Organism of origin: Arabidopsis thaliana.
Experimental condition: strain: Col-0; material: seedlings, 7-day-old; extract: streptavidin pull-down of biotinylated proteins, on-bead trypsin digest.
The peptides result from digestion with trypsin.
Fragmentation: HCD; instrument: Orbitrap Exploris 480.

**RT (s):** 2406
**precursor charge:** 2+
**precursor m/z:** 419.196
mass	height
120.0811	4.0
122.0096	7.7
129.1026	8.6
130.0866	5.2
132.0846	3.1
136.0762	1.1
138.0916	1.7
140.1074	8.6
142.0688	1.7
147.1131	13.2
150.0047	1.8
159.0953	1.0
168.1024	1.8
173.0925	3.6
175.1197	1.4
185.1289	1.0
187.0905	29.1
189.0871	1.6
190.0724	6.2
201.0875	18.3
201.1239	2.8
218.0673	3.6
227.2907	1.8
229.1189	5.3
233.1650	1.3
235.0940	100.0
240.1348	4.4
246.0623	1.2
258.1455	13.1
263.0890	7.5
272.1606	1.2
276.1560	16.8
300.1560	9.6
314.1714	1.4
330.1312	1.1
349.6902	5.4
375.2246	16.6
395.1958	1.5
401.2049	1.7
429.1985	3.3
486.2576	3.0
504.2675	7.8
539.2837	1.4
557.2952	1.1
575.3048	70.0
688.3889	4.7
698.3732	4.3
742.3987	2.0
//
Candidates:
  C[Methylthio]IAEDIK (confidence 0.99)
PTMs: methylthio (MMTS) blocking on C1; Elemental formula: C34H60N8O12S2; Theoretical neutral mass: 836.3772 Da; Intensity explained: 68%; Cleavages seen: 5 of 6; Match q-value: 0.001; Neutral mass: 836.377 Da
Assigned peaks: 235.0940: a2 | 575.3048: y5 | 201.0875: internal-AE | 375.2246: y3 | 147.1131: y1 | 129.1026: y1-H2O | 504.2675: y4 | 122.0096: a1 | 263.0890: b2 | 229.1189: internal-DI | 130.0866: y1-NH3 | 688.3889: y6 | 173.0925: internal-AE-CO | 429.1985: internal-IAED | 486.2576: y4-H2O | 201.1239: internal-DI-CO | 314.1714: internal-IAE | 557.2952: y5-H2O | 185.1289: internal-IA